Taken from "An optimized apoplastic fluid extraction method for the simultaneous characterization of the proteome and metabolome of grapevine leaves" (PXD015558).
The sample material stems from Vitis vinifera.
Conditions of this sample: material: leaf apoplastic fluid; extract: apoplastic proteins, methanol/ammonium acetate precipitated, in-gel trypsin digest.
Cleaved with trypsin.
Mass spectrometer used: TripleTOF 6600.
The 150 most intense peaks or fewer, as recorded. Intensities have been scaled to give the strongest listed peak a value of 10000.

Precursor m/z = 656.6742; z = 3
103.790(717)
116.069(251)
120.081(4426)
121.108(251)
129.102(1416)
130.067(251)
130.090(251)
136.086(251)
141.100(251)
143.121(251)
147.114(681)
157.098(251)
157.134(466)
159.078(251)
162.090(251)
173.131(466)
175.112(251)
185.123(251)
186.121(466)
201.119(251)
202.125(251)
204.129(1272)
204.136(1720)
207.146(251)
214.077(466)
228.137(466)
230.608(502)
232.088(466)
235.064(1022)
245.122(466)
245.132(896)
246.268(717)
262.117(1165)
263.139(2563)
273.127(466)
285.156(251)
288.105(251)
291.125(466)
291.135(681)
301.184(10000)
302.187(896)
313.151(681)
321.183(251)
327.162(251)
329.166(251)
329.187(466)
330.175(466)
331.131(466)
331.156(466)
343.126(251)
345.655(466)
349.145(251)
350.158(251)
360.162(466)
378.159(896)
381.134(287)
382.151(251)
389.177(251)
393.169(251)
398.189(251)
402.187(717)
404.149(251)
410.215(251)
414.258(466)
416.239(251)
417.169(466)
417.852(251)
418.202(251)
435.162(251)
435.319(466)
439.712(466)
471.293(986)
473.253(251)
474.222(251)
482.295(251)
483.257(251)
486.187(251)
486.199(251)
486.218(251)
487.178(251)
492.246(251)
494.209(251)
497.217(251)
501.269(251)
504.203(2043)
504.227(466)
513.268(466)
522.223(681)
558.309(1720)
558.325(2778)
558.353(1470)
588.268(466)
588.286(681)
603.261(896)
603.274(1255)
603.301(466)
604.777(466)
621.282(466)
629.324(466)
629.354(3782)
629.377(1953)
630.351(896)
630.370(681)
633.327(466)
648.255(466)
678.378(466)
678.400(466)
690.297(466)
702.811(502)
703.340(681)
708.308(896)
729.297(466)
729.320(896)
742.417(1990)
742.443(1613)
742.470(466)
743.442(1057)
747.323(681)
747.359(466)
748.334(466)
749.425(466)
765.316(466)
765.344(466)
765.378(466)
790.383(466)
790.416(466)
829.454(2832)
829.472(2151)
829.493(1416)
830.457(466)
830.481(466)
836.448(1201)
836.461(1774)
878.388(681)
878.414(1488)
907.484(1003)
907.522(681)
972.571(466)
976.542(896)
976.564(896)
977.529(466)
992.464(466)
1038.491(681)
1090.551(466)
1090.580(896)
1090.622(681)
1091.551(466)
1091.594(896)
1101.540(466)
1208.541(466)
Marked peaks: y1 at 147.114, y2 at 204.136, y3 at 301.184, y4 at 414.258, y5 at 471.293, y6 at 558.325, y7 at 629.354, y8 at 742.443, y9 at 829.472, y10 at 976.542, y11 at 1090.580, b2 at 291.135, b3 at 378.159, b5 at 522.223, b6 at 621.282, b7 at 708.308, b8 at 765.344, b9 at 878.414, b10 at 992.464, y1-H2O at 129.102, y1-NH3 at 130.090, y2-H2O at 186.121, b2-H2O at 273.127, b3-H2O at 360.162, b4-H2O at 417.169, b5-H2O at 504.203, b6-H2O at 603.274, b7-H2O at 690.297, b8-H2O at 747.323, b12-H2O at 1208.541, a1 at 116.069, a2 at 263.139, a3 at 350.158, int(AS) at 159.078, int(SL-CO) at 173.131, int(SL) at 201.119, int(SGS-H2O) at 214.077, int(IN) at 228.137, int(SGS) at 232.088, int(NF) at 262.117, int(GIN) at 285.156, int(SGSV) at 331.156, int(NFS) at 349.145, immonium F at 120.081, y3 M+1 at 302.187, y7 M+1 at 630.351, y8 M+1 at 743.442, b8-H2O M+1 at 748.334, y9 M+1 at 830.481, y10 M+1 at 977.529, y11 M+1 at 1091.594
Call: (ac)-TFSGSVSGINFSLASGLPGK, 0.75